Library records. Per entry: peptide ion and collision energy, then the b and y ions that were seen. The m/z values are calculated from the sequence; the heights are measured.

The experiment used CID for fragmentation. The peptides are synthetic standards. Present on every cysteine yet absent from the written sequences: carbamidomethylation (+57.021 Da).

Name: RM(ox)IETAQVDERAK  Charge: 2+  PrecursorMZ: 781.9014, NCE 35
374.251 6 y3
503.294 60 y4
546.270 3 b4
673.330 10 b11++
703.851 2 y12++
708.849 9 b12++
718.355 100 b6
945.482 2 b8
1017.532 5 y9
1060.509 63 b9
1189.552 2 b10

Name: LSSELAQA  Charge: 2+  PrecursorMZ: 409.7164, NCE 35
201.123 47 b2
218.114 68 y2
288.155 58 b3
289.151 63 y3
402.235 68 y4
417.198 26 b4
530.282 42 b5
531.277 79 y5
601.319 100 b6
618.309 21 y6
729.378 58 b7

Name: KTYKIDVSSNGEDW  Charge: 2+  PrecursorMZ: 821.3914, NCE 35
320.124 5 y2
393.213 1 b3
506.188 3 y4
521.308 5 b4
568.801 1 b10++
620.231 5 y5
634.392 10 b5
661.833 10 b12++
706.820 5 y12++
707.263 10 y6
719.346 100 b13++
749.419 24 b6
757.344 8 y13++
794.295 20 y7
848.488 27 b7
893.364 8 y8
935.520 10 b8
1008.391 6 y9
1022.552 4 b9
1121.475 5 y10
1136.595 7 b10
1193.616 1 b11
1249.570 2 y11
1322.659 6 b12
1412.633 3 y12
1437.686 1 b13
1513.681 5 y13

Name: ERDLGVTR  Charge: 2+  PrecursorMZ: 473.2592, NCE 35
175.119 10 y1
276.167 7 y2
286.151 7 b2
375.235 4 y3
386.203 2 b7++
401.178 21 b3
408.738 100 y7++
432.257 18 y4
514.262 1 b4
545.341 33 y5
571.283 2 b5
660.367 18 y6
670.352 11 b6
771.400 8 b7

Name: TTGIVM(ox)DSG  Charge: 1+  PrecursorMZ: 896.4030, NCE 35
260.124 1 b3
373.208 11 b4
425.134 49 y4
472.277 33 b5
524.202 88 y5
619.312 57 b6
637.286 14 y6
694.308 87 y7
734.339 100 b7
795.355 10 y8
821.371 93 b8

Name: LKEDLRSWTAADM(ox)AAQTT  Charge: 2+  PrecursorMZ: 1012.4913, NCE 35
486.256 25 b4
638.281 8 y6
755.441 17 b6
802.891 17 b14++
824.345 17 y8
838.409 33 b15++
842.473 8 b7
895.383 17 y9
902.438 100 b16++
952.962 100 b17++
955.949 8 y17++
996.430 8 y10
1028.552 33 b8
1129.600 25 b9
1200.637 50 b10
1271.674 50 b11
1386.701 83 b12
1533.737 8 b13
1538.727 42 y14
1604.774 8 b14
1675.811 25 b15

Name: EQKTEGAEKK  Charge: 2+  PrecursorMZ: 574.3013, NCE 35
258.108 10 b2
275.208 52 y2
404.250 10 y3
437.201 5 b8++
445.751 24 y8++
475.287 10 y4
501.249 100 b9++
509.780 71 y9++
532.309 81 y5
616.294 24 b5
661.352 29 y6
673.315 10 b6
744.352 24 b7
762.399 57 y7
873.395 19 b8
890.494 29 y8
1001.490 38 b9

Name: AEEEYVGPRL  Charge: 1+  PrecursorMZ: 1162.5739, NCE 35
385.256 4 y3
442.277 8 y4
541.346 4 y5
622.235 6 b5
704.409 72 y6
721.304 4 b6
833.452 74 y7
962.494 100 y8
1031.479 28 b9
1091.537 2 y9

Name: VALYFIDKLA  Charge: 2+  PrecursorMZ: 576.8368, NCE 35
203.139 8 y2
284.197 2 b3
331.234 3 y3
446.261 6 y4
447.260 11 b4
475.771 38 b8++
491.784 9 y8++
532.313 100 b9++
559.345 16 y5
594.329 16 b5
706.413 9 y6
707.413 9 b6
822.440 5 b7
869.477 11 y7
950.535 87 b8
982.561 7 y8
1063.619 17 b9